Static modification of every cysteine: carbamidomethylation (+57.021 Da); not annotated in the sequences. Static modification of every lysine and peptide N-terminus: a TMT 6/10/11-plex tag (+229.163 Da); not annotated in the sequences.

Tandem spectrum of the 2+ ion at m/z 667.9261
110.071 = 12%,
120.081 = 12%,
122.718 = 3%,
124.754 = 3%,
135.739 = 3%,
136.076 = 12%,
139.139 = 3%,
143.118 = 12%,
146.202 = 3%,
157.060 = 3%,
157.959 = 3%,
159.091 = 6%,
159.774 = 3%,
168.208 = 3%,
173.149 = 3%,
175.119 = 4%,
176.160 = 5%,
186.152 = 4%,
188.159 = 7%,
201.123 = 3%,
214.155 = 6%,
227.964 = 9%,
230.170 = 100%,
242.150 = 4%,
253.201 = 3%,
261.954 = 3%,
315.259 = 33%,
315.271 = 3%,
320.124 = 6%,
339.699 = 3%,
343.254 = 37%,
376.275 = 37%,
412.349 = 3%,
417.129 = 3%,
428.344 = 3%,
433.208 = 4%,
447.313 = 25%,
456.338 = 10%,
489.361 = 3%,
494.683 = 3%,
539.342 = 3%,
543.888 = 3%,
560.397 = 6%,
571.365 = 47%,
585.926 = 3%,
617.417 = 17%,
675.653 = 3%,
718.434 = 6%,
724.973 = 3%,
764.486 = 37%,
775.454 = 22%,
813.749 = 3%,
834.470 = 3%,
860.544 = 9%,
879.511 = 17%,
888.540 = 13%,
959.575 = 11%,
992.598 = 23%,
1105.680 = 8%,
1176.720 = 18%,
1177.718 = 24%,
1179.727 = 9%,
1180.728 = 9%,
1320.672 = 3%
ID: IIDFGLAK
Match confidence: 0.70
Lower-ranked matches: LIDFGLAK (prob. 0.30)
Mass alone cannot separate the I and L versions.
Precursor neutral mass: 1333.838 Da
Explained peaks for the first candidate:
- 230.17: intact tag
- 571.37: b(3)
- 343.25: b(1)
- 376.28: y(1)
- 764.49: y(5)
- 315.26: a(1)
- 447.31: y(2)
- 992.60: y(7)
- 775.45: b(5)
- 617.42: y(4)
- 879.51: y(6)
- 888.54: b(6)
- 120.08: F immonium
- 959.58: b(7)
- 456.34: b(2)
- 860.54: a(6)
- 718.43: b(4)
- 560.40: y(3)
- 320.12: internal-DFG
- 242.15: internal-GLA
- 433.21: internal-IDFG
- 428.34: a(2)

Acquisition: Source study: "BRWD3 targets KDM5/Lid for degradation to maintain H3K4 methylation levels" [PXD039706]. Biological source: Drosophila melanogaster. Sample details: material: embryos; time: 18-24 h after egg laying; extract: anti-HA immunoprecipitation; mixed conditions: BRWD3-HA IP and Oregon-R control IP, 3 replicates each. Proteolysis was carried out with trypsin. Acquisition details: instrument Orbitrap Fusion, fragmentation HCD.